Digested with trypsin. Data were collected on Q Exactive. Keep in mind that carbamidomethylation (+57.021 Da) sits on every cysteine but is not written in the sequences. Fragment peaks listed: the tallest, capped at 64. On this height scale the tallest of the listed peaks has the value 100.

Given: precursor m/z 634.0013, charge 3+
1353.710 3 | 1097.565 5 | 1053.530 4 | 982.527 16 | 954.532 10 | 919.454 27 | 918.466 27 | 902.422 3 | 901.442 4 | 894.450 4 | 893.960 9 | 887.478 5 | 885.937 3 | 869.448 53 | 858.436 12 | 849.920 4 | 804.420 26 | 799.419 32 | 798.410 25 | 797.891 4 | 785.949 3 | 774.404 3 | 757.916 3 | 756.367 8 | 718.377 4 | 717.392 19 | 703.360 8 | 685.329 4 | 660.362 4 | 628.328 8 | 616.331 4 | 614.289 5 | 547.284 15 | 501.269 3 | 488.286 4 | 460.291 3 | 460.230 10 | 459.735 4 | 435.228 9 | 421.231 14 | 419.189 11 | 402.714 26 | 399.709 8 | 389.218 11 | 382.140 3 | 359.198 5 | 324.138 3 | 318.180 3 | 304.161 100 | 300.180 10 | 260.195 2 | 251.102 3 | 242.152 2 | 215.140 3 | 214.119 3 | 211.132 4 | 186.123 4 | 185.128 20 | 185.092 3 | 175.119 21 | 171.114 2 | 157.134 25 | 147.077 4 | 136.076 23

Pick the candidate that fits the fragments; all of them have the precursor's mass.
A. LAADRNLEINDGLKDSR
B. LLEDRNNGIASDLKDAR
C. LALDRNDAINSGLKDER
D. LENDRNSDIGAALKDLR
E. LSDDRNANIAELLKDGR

Answer C: LALDRNDAINSGLKDER.

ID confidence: near certain
Assigned peaks:
157.134,a2
171.114,internal-GL
175.119,y1
185.128,b2
304.161,y2
359.198,y6(2+)
399.709,b7(2+)
402.714,y7(2+)
419.189,y3
435.228,b8(2+)
459.735,y8(2+)
547.284,y4
628.328,parent-17(3+)
660.362,y5
717.392,y6
798.410,b7
804.420,y7
849.920,y15-17(2+)
858.436,y15(2+)
869.448,b8
893.960,y16(2+)
901.442,y8-17
918.466,y8
954.532,a9
982.527,b9
1353.710,b13
Apparently also in the isolation window: AYM[Oxidation]LASPSGEVK, charge 2, m/z 634.81; its peaks: b3 382.140, y6 616.331, y7 703.360, y8 774.404, y9 887.478